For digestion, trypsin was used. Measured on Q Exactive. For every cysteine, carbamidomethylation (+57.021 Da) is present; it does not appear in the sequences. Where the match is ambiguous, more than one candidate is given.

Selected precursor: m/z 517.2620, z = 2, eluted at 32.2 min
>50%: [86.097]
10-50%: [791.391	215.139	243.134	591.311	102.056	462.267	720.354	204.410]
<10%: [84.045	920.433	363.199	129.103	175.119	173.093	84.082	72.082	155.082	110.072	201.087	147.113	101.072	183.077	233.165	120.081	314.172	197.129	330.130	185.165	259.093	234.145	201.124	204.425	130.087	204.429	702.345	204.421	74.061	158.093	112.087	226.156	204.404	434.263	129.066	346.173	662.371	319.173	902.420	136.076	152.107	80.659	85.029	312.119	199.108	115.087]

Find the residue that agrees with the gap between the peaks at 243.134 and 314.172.
Observed 71.038, residue mass 71.037, matched to alanine (A).

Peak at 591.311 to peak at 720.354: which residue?
The interval measures 129.043 and matches glutamate (E), residue mass 129.043.

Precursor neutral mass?
It comes to 1032.509 Da, via (m/z − 1.00728) × 2.

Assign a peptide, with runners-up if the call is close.
LEAEEVSTR (prob. 99%)

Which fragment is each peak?
imm. V (72.082), imm. T (74.061), imm. E-18 (84.045), imm. L/I (86.097), imm. E (102.056), imm. R-17 (112.087), y1-17 (158.093), int EA-28 (173.093), y1 (175.119), int EA-18 (183.077), int EA (201.087), a2 (215.139), b2 (243.134), int EE (259.093), int EAE-18 (312.119), b3 (314.172), int EAE (330.130), y3-17 (346.173), y3 (363.199), y4 (462.267), y5 (591.311), y6-18 (702.345), y6 (720.354), y7 (791.391), y8-18 (902.420), y8 (920.433)

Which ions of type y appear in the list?
y1, y3, y4, y5, y6, y7 and y8.

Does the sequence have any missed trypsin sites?
It has none.

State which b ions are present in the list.
b2 and b3.